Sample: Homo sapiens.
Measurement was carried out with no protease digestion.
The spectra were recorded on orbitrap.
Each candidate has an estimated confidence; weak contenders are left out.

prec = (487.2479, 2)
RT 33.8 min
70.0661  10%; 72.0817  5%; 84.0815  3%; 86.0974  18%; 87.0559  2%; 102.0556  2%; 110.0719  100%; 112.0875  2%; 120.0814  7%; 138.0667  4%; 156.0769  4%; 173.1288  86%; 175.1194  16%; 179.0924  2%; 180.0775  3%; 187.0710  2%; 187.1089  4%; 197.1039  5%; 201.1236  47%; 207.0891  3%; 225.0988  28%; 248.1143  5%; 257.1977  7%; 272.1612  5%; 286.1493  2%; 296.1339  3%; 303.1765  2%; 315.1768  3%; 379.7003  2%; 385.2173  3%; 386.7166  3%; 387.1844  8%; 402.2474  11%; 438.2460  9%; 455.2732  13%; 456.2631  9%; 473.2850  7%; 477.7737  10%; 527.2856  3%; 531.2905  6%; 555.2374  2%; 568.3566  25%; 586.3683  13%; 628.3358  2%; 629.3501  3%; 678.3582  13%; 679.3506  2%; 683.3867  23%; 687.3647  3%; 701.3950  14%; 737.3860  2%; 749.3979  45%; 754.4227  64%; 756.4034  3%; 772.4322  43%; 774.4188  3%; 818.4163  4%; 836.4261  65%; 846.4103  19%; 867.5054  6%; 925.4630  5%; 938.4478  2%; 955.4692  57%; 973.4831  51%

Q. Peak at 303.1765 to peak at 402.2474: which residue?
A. For a gap of 99.0709, the match is valine (V), with residue mass 99.0684.

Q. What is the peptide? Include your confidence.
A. HSAFEVGAR - 99%

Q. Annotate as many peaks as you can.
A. 175.1194 y1, 303.1765 y3, 402.2474 y4, 531.2905 y5, 678.3582 y6, 749.3979 y7, 836.4261 y8, 225.0988 b2, 296.1339 b3, 286.1493 y3-NH3, 385.2173 y4-NH3, 818.4163 y8-H2O, 207.0891 b2-H2O, 197.1039 a2, 973.4831 precursor, 72.0817 immonium V, 102.0556 immonium E, 110.0719 immonium H, 112.0875 immonium R-NH3, 120.0814 immonium F

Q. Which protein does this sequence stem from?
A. GDP-L-fucose synthase (GFUS, Q13630), residues 99 to 107.